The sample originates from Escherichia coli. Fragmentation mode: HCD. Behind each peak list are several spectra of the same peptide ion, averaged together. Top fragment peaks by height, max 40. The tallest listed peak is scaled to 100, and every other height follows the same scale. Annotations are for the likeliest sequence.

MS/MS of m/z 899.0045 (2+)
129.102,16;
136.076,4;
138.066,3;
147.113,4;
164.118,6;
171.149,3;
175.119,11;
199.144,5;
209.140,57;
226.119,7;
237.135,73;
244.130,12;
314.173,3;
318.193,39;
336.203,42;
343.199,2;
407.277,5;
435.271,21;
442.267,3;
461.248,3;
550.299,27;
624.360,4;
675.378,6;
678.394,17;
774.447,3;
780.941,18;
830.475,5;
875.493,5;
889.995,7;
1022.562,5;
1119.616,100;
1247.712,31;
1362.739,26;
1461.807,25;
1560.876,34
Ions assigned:
* 1119.616 = y10
* 237.135 = b2
* 209.140 = a2
* 336.203 = b3
* 318.193 = b3-H2O
* 1560.876 = y14
* 1247.712 = y11
* 550.299 = b5
* 1362.739 = y12
* 1461.807 = y13
* 435.271 = b4
* 780.941 = y14^2+
* 678.394 = b6
* 244.130 = internal DK
* 175.119 = y1
* 889.995 = p-H2O^2+
* 675.378 = y6
* 830.475 = y15^2+
* 199.144 = internal VV
* 1022.562 = y9
* 875.493 = y8
* 407.277 = a4
* 624.360 = y11^2+
* 774.447 = y7
* 171.149 = internal VV-CO
* 461.248 = y4
* 314.173 = internal VVD
* 442.267 = internal VVDK
* 343.199 = internal VDK
Suggested sequence: HVVVDKPFTVTLSQAR (prob. 99%)
Modifications: none; Molecular formula: C81H133N23O23; Calculated mass: 1795.9945 Da; Cleavages seen: 12 of 15; Organism: Escherichia coli; Residues the ladder does not order: T11-L12, S13-A15